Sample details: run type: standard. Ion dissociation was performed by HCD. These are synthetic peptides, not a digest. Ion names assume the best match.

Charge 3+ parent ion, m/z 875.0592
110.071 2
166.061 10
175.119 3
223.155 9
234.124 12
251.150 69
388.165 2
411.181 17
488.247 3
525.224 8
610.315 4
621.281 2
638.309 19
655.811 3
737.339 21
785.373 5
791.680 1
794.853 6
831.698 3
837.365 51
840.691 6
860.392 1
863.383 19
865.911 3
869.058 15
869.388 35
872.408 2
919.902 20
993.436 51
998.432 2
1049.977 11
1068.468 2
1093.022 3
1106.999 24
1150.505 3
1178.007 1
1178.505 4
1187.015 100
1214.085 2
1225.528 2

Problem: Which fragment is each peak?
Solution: 175.12 is y1 +R; 488.25 is y4 +PSE; 655.81 is y13^2; 737.34 is y14^2 +Y; 794.85 is y15^2 +D; 919.90 is y17^2 +SY; 993.44 is y18^2 +F; 1049.98 is y19^2 +I; 1107.00 is y20^2 +N; 1187.02 is y21^2 +C[Carbamidomethyl]; 791.68 is y21^3; 837.37 is y22^3 +H; 251.15 is b2 +LH; 411.18 is b3 +C[Carbamidomethyl]; 525.22 is b4 +N; 638.31 is b5 +I; 785.37 is b6 +F; 872.41 is b7 +S; 1150.51 is b9 +YD; 1068.47 is b19^2; 1178.01 is y21-18^2; 1178.51 is y21-17^2; 621.28 is b5-17; 223.16 is a2; 610.32 is a5; 869.06 is parent-18^3; 869.39 is parent-17^3; 388.17 is internal C[Carbamidomethyl]NI; 110.07 is immonium H

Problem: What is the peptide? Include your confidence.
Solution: LHC[Carbamidomethyl]NIFSYDYSGYGASSGRPSER - 99%